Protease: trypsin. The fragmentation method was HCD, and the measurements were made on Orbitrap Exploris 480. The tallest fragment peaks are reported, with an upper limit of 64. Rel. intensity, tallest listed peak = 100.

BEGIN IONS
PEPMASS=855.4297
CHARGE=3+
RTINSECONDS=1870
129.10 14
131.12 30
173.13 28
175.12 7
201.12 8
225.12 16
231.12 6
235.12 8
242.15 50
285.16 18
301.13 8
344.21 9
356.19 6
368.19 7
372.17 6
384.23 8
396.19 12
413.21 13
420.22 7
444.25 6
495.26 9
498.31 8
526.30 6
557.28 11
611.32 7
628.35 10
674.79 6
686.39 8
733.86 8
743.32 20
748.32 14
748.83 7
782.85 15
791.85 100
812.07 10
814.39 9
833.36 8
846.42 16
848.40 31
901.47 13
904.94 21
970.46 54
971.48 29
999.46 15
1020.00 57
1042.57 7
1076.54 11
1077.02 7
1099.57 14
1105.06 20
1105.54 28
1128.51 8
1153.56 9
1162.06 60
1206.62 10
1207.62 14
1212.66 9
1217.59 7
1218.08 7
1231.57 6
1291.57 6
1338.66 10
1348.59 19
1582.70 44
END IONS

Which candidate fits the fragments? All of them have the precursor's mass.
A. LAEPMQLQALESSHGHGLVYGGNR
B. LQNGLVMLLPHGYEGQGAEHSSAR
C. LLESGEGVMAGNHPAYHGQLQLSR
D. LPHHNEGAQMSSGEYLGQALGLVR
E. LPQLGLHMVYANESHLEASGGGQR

Result: B, LQNGLVMLLPHGYEGQGAEHSSAR. How many b and y ions does each candidate match? 1 for A, 23 for B, 1 for C, 1 for D and 1 for E.

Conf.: 0.99
Annotation: y1 175.12, b2-NH3 225.12, internal VM 231.12, internal PH 235.12, b2 242.15, internal NGL 285.16, b3 356.19, internal NGLV 384.23, b4-NH3 396.19, b4 413.21, y4 420.22, b5 526.30, y5 557.28, b12-H2O 2+ 628.35, y13 2+ 674.79, y14 2+ 743.32, y15-H2O 2+ 782.85, y15 2+ 791.85, y8 814.39, y16 2+ 848.40, y17 2+ 904.94, y18 2+ 970.46, y10 999.46, y19 2+ 1020.00, y20 2+ 1076.54, y21 2+ 1105.06, y11 1128.51, y22-NH3 2+ 1153.56, y22 2+ 1162.06, y23-NH3 2+ 1217.59, y12 1291.57, y13 1348.59, y15 1582.70